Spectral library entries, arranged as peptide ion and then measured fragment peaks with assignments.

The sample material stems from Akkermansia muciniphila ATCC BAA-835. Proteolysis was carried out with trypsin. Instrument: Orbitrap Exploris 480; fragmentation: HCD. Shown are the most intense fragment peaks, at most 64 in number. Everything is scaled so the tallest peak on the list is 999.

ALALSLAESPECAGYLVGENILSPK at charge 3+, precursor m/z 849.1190
104.053,115
120.081,154
129.102,482 (y1-H2O)
130.065,193
136.076,894 (immonium Y)
143.118,115
147.113,101 (y1)
157.134,237 (a2)
159.092,250
175.120,105
185.129,483 (b2)
185.162,105
207.626,109
215.139,106
243.133,120
244.166,317 (y2)
256.166,684 (b3)
327.240,163
331.198,653 (y3)
355.234,177
369.247,111 (b4)
372.177,171
414.248,504
438.272,212 (b5-H2O)
456.283,139 (b5)
584.352,227
685.399,155
700.390,131
769.445,124 (b8)
790.431,119
791.920,222
792.164,236
800.458,126 (y7)
828.776,183
840.445,145 (y8-NH3)
852.456,358
853.105,100
856.478,114 (b9)
857.474,999 (y8)
890.152,228
927.490,116
933.164,223
956.543,654 (y9)
961.444,166
964.531,178
970.172,102
976.180,237
976.827,144
1013.868,285
1028.568,196
1055.553,124
1055.874,99
1064.085,383
1069.624,294 (y10)
1070.599,146
1074.537,117
1128.605,416
1185.138,182
1242.661,331
1278.186,321
1289.701,111 (y12)
1313.652,194 (b14)
1334.739,117
1335.190,102
How sure: probable, 90%